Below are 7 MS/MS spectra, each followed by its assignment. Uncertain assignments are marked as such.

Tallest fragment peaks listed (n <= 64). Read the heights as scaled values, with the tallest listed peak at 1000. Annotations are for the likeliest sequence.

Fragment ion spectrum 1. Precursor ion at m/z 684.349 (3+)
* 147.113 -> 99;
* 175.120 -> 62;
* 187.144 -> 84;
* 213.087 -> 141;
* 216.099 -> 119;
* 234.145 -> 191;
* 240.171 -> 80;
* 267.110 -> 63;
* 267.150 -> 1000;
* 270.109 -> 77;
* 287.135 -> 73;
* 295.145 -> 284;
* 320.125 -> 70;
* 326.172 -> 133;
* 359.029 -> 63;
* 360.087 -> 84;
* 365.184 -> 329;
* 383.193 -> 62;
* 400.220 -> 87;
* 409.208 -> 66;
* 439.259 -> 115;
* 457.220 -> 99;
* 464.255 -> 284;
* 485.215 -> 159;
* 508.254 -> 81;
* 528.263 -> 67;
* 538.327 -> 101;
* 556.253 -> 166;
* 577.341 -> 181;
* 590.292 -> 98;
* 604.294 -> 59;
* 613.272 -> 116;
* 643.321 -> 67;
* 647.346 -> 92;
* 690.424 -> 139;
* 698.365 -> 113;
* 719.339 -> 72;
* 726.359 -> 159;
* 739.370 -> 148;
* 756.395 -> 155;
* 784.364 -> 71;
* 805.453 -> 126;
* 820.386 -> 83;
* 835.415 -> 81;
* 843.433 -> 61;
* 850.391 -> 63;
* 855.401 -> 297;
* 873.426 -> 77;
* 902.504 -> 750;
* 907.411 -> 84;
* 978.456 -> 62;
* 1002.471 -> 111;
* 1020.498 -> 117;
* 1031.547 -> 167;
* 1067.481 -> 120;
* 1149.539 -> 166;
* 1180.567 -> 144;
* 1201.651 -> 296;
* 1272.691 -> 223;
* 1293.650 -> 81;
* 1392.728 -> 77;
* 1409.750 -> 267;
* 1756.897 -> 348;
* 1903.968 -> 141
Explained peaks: 147.11 (y1), 234.15 (y2), 365.18 (y3), 464.26 (y4), 577.34 (y5), 690.42 (y6), 805.45 (y7), 902.50 (y8), 1031.55 (y9), 1201.65 (y11), 1272.69 (y12), 1409.75 (y13), 843.43 (y15²⁺), 1756.90 (y16), 1903.97 (y17), 295.15 (b2), 850.39 (b7), 907.41 (b8), 1020.50 (b9), 1149.54 (b10), 1392.73 (y13-NH3), 267.15 (a2), 213.09 (internal PD), 267.11 (internal EH), 326.17 (internal PDI), 439.26 (internal PDII), 485.22 (internal AFEH), 538.33 (internal PDIIV)
Best hit: FFAFEHAGIEPDIIVMSK (prob. 0.99)
Chemical formula: C97H143N21O26S
Calculated mass: 2050.0234 Da
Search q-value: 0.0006

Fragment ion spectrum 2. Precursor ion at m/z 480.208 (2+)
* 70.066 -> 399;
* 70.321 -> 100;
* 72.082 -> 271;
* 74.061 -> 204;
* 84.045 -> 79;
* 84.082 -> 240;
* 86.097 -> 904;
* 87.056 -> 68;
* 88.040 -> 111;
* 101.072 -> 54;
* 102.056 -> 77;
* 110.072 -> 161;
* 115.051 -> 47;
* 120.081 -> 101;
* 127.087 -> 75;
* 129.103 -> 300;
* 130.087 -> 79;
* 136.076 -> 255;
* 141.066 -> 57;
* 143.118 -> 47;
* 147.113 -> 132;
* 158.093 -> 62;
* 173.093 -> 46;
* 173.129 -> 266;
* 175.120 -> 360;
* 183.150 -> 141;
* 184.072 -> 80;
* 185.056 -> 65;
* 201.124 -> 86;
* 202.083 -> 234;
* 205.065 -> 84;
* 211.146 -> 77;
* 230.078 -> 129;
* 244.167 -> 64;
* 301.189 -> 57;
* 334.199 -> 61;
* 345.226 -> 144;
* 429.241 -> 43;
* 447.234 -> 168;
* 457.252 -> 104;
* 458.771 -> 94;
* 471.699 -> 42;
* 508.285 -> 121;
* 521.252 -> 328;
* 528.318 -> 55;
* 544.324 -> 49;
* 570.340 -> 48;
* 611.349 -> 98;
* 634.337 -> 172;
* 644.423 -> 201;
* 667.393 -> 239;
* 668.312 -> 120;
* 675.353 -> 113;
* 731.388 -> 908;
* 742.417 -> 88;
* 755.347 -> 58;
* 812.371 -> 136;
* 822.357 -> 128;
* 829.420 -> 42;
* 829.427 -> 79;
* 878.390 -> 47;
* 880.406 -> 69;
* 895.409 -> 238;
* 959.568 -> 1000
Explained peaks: 175.12 (y1), 345.23 (y3), 508.29 (y4), 668.31 (y5), 755.35 (y6), 812.37 (y7), 205.07 (b2), 158.09 (y1-NH3), 141.07 (b2-CH4SO), 471.70 (parent-NH3²⁺), 86.10 (imm(L/I)), 136.08 (imm(Y))
Best hit: M[Oxidation]GSC[Carbamidomethyl]YGIR (prob. 0.99)
Chemical formula: C38H62N12O13S2
Calculated mass: 958.4001 Da
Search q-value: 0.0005
Protein match: Ribosome maturation factor RimM (rimM, A0AB37VDS9)

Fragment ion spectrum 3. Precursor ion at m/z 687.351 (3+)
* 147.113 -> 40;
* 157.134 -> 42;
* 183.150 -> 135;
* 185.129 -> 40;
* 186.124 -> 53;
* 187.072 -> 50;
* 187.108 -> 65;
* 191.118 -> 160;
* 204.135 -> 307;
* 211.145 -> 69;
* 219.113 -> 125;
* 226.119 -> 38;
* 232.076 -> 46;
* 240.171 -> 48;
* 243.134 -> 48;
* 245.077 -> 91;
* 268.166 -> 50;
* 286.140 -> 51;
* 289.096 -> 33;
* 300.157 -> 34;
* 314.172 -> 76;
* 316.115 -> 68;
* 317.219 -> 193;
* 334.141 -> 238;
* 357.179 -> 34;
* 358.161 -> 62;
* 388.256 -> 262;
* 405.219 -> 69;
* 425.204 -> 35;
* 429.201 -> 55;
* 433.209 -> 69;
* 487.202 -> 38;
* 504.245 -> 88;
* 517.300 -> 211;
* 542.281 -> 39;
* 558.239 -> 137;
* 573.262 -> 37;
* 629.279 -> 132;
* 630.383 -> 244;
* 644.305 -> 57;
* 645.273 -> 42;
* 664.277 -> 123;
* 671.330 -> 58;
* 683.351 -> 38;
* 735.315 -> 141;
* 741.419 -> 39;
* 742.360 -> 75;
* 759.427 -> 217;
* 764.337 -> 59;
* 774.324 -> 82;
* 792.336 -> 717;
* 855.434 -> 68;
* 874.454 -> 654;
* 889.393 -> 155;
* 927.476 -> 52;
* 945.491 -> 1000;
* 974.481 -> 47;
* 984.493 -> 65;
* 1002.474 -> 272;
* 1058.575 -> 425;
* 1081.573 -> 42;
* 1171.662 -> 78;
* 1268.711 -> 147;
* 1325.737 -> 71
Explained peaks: 147.11 (y1), 204.14 (y2), 317.22 (y3), 388.26 (y4), 517.30 (y5), 630.38 (y6), 759.43 (y7), 874.45 (y8), 945.49 (y9), 1058.58 (y10), 1171.66 (y11), 1268.71 (y12), 1325.74 (y13), 219.11 (b2), 334.14 (b3), 433.21 (b4), 504.25 (b5), 664.28 (b6), 735.32 (b7), 792.34 (b8), 889.39 (b9), 1002.47 (b10), 186.12 (y2-H2O), 187.11 (y2-NH3), 741.42 (y7-H2O), 927.48 (y9-H2O), 774.32 (b8-H2O), 191.12 (a2), 764.34 (a8), 974.48 (a10), 157.13 (internal LA-CO), 183.15 (internal PL-CO), 185.13 (internal LA), 187.07 (internal AD), 211.15 (internal PL), 226.12 (internal AGP), 232.08 (internal AC[Carbamidomethyl]), 243.13 (internal EL), 245.08 (internal DE), 268.17 (internal GPL), 286.14 (internal ADV), 289.10 (internal C[Carbamidomethyl]AG), 300.16 (internal LAD), 314.17 (internal LEA), 316.12 (internal ADE), 357.18 (internal ADVA), 358.16 (internal DEL), 429.20 (internal LADE), 487.20 (internal DELE)
Best hit: FADVAC[Carbamidomethyl]AGPLLADELEALGK (prob. 0.99)
Chemical formula: C91H146N22O30S
Calculated mass: 2059.0296 Da
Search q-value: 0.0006
Protein match: Phosphoglycerate kinase (pgk, A0A6S5JWX2)

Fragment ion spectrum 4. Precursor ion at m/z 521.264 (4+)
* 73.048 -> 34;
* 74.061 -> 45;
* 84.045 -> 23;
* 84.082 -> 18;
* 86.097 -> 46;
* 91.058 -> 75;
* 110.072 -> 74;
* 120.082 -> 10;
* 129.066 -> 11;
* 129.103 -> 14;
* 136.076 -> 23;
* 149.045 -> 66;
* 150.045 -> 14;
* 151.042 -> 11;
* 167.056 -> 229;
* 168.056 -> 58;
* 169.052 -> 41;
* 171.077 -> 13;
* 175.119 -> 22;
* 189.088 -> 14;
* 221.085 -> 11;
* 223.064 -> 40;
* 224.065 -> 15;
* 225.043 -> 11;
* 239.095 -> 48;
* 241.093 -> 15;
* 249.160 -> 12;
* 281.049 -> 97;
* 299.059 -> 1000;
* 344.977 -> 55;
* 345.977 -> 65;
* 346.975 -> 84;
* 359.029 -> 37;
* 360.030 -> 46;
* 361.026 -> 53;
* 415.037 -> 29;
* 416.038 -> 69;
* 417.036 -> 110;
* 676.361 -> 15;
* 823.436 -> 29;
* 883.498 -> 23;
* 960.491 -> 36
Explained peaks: 175.12 (y1), 676.36 (y6), 823.44 (y7), 960.49 (y8), 74.06 (a1), 189.09 (a2), 84.05 (imm(E-H2O)), 110.07 (imm(H)), 120.08 (imm(F))
Best hit: TDAGVHGTGQVVHFETTAVR (prob. 0.60)

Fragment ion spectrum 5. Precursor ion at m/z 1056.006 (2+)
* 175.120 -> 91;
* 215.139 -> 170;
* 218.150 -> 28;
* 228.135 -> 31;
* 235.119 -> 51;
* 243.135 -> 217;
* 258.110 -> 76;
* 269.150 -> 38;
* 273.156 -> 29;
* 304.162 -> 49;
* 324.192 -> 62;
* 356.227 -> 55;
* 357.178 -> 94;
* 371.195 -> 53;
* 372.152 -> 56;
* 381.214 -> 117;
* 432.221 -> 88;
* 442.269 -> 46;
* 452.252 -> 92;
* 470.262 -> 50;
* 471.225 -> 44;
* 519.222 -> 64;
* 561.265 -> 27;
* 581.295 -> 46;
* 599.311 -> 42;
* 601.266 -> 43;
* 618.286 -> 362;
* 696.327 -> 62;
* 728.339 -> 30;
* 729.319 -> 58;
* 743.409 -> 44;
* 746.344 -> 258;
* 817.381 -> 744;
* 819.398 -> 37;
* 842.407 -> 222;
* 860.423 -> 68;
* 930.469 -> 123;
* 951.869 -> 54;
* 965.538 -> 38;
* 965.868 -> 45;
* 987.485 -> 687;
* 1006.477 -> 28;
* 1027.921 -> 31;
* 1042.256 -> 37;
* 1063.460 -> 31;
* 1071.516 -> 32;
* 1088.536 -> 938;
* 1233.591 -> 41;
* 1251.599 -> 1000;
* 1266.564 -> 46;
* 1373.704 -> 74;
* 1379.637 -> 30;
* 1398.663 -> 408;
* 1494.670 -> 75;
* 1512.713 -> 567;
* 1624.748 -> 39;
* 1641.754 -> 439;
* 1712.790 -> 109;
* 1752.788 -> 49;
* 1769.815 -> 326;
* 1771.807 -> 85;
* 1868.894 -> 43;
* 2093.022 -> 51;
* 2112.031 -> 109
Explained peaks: 175.12 (y1), 304.16 (y2), 432.22 (y3), 561.27 (y4), 618.29 (y5), 746.34 (y6), 817.38 (y7), 930.47 (y8), 987.49 (y9), 1088.54 (y10), 1251.60 (y11), 1398.66 (y12), 1512.71 (y13), 1641.75 (y14), 1712.79 (y15), 1769.82 (y16), 1868.89 (y17), 243.14 (b2), 470.26 (b5), 599.31 (b6), 860.42 (b8), 728.34 (y6-H2O), 729.32 (y6-NH3), 1071.52 (y10-NH3), 1233.59 (y11-H2O), 1752.79 (y16-NH3), 324.19 (b3-H2O), 381.21 (b4-H2O), 452.25 (b5-H2O), 581.30 (b6-H2O), 696.33 (b7-NH3), 842.41 (b8-H2O), 215.14 (a2), 442.27 (a5), 228.14 (internal VGA), 258.11 (internal EQ), 357.18 (internal VGAE), 372.15 (internal GAEN)
Best hit: ELVGAENFYTGIAQGEQER (prob. 0.99)
Chemical formula: C91H139N25O33
Calculated mass: 2109.9967 Da
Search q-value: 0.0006

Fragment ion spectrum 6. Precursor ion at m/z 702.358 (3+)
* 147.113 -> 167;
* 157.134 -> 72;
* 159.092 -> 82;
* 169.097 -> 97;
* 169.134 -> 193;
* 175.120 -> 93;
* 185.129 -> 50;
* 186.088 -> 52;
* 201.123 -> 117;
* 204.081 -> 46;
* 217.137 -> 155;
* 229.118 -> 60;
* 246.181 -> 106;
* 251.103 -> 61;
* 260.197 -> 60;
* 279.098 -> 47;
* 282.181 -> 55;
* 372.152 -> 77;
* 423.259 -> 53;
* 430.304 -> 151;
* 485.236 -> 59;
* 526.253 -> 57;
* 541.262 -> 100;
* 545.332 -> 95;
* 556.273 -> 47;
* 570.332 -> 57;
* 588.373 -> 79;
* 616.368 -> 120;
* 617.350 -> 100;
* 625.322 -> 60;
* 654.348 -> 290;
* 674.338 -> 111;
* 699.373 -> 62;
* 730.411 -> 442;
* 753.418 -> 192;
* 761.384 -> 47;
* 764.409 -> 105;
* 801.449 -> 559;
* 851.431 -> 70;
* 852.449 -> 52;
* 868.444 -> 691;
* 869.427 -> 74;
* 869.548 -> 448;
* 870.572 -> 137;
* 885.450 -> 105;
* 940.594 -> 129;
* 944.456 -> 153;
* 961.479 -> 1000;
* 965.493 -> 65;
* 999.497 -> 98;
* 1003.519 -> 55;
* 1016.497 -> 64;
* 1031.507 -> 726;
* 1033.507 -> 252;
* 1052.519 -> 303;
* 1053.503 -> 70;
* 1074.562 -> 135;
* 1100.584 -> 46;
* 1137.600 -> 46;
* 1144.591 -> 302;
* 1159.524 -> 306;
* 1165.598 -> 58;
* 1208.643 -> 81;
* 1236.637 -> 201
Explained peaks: 147.11 (y1), 246.18 (y2), 430.30 (y4), 545.33 (y5), 616.37 (y6), 730.41 (y7), 801.45 (y8), 961.48 (y9), 1074.56 (y10), 541.26 (b5), 654.35 (b6), 753.42 (b7), 868.44 (b8), 1031.51 (b9), 1144.59 (b10), 944.46 (y9-NH3), 157.13 (internal AI-CO), 185.13 (internal AI), 186.09 (internal AN), 251.10 (internal DY-CO), 279.10 (internal DY), 372.15 (internal ANAD), 526.25 (internal PDAEL), 625.32 (internal PDAELV)
Best hit: KPDAELVDYLC[Carbamidomethyl]ANADAIVK (prob. 0.99)
Chemical formula: C92H149N23O31S
Calculated mass: 2104.0511 Da
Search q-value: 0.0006
Protein match: N-acetylglucosamine-6-phosphate deacetylase (nagA, A0A7H8UJS1)

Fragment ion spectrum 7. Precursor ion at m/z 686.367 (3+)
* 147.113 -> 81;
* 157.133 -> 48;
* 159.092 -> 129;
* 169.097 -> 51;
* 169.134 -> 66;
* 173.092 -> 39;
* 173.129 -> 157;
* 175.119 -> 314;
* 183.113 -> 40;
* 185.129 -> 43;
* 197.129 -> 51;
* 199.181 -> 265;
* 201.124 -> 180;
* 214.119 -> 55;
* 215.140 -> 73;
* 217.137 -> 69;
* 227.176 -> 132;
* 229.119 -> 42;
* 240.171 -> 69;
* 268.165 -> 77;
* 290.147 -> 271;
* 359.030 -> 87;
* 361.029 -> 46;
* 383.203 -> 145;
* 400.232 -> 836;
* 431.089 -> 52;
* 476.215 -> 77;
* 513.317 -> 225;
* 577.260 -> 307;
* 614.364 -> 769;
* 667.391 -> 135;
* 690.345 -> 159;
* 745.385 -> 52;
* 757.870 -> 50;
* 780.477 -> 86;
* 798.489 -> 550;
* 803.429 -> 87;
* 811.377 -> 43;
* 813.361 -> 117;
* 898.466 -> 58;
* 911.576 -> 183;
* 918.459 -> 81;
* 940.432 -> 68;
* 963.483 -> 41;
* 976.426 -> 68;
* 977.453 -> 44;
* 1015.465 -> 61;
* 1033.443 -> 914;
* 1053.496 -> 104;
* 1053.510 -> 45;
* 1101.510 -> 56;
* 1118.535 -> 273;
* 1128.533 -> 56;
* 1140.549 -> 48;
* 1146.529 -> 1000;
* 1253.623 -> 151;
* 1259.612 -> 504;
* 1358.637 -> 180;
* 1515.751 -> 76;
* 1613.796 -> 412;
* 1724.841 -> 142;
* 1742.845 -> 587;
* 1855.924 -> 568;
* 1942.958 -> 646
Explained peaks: 175.12 (y1), 400.23 (y4), 513.32 (y5), 614.36 (y6), 798.49 (y8), 911.58 (y9), 813.36 (b7), 976.43 (b8), 1033.44 (b9), 1146.53 (b10), 1259.61 (b11), 383.20 (y4-NH3), 667.39 (y7-H2O), 780.48 (y8-H2O), 898.47 (y17-NH3²⁺), 217.14 (a2), 1118.54 (a10), 157.13 (internal LA-CO), 169.10 (internal PA), 173.09 (internal AT), 185.13 (internal LA), 197.13 (internal TL-H2O), 199.18 (internal IL-CO), 215.14 (internal TL), 227.18 (internal IL)
Best hit: LMDSHTQYGILLATLPAGR (prob. 0.99)
Chemical formula: C91H149N25O27S
Calculated mass: 2056.0775 Da
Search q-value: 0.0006
Protein match: Sensor protein (narX, A0ABD0BWR7)

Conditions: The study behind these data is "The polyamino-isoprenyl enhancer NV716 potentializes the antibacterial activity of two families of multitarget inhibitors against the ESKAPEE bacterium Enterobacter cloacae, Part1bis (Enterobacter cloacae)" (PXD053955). Sample organism: Enterobacter cloacae. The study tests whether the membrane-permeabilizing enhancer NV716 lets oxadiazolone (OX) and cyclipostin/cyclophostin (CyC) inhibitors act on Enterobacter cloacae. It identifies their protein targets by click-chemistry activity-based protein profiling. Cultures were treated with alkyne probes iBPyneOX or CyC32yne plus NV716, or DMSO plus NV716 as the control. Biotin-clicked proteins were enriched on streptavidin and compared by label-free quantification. The protease used was trypsin. Spectra from Q Exactive Plus. Note that fragments of known charge are reported as if singly charged.